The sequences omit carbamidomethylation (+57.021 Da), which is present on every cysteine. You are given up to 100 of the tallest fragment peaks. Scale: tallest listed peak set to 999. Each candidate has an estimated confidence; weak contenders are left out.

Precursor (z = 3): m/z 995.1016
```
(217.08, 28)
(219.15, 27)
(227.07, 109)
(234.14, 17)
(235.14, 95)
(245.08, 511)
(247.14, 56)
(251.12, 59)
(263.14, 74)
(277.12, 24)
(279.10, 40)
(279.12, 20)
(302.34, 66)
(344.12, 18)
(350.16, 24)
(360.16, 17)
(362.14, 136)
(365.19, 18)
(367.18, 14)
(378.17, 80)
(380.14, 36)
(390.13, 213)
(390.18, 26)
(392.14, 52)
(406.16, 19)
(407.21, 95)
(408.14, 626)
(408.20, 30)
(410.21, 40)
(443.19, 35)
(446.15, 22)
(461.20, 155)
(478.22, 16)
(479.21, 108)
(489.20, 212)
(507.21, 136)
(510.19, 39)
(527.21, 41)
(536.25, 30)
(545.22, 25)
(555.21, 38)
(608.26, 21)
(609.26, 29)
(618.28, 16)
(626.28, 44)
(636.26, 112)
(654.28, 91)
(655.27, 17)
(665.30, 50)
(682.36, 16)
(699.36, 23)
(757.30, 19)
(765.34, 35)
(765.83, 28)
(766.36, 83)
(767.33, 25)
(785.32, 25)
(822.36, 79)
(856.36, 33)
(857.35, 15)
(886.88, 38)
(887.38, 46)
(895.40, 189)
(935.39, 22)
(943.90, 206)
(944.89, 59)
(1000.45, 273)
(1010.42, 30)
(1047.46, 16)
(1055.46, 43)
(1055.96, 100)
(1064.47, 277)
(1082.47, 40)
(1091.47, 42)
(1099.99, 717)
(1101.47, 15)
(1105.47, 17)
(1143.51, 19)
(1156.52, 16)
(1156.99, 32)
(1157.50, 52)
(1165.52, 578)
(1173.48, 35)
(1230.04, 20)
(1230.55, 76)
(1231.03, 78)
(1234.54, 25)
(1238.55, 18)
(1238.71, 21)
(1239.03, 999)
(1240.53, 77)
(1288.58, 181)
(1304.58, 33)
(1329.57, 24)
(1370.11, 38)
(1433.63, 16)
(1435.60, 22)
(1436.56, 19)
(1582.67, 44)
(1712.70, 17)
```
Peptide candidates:
1. EDYVFMAQLNENAERYDEMVETMR	99%
Modified residues: none
Elemental formula: C126H191N33O45S3
Calculated monoisotopic mass: 2982.2834 Da
Explained intensity: 82%
Bonds covered: 18 of 23
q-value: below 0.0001
Protein: 14-3-3 protein (QR46_1908, A0A132NVK0)
Organism: Giardia duodenalis
Measured neutral mass: 2982.283 Da
Marked peaks: 407.21 y(3), 536.25 y(4), 766.36 y(6), 895.40 y(7), 1010.42 y(8), 1173.48 y(9), 665.30 y(10)²⁺, 765.34 y(12)²⁺, 822.36 y(13)²⁺, 886.88 y(14)²⁺, 943.90 y(15)²⁺, 1000.45 y(16)²⁺, 1064.47 y(17)²⁺, 1099.99 y(18)²⁺, 1165.52 y(19)²⁺, 1239.03 y(20)²⁺, 1288.58 y(21)²⁺, 1370.11 y(22)²⁺, 245.08 b(2), 408.14 b(3), 507.21 b(4), 654.28 b(5), 785.32 b(6), 856.36 b(7), 390.18 y(3)-NH3, 618.28 y(5)-NH3, 935.39 y(15)-NH3²⁺, 1055.46 y(17)-H2O²⁺, 1055.96 y(17)-NH3²⁺, 1091.47 y(18)-NH3²⁺, 1156.52 y(19)-H2O²⁺, 1156.99 y(19)-NH3²⁺, 1230.04 y(20)-H2O²⁺, 227.07 b(2)-H2O, 390.13 b(3)-H2O, 489.20 b(4)-H2O, 636.26 b(5)-H2O, 217.08 a(2), 380.14 a(3), 479.21 a(4), 626.28 a(5), 219.15 int(VF-CO), 235.14 int(YV-CO), 247.14 int(VF), 263.14 int(YV), 279.10 int(DY), 360.16 int(EMV), 362.14 int(ETM), 378.17 int(DYV), 410.21 int(YVF), 887.38 y(14)²⁺ M+1

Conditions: The specimen is from Giardia duodenalis assemblage B. Recorded for this sample: strain: WBC6; material: trophozoites; genotype: wild type (untransfected); medium: modified TYI-S-33. Proteins were proteolysed with trypsin. The mass spectrometer used was Q Exactive HF, with HCD as the fragmentation method.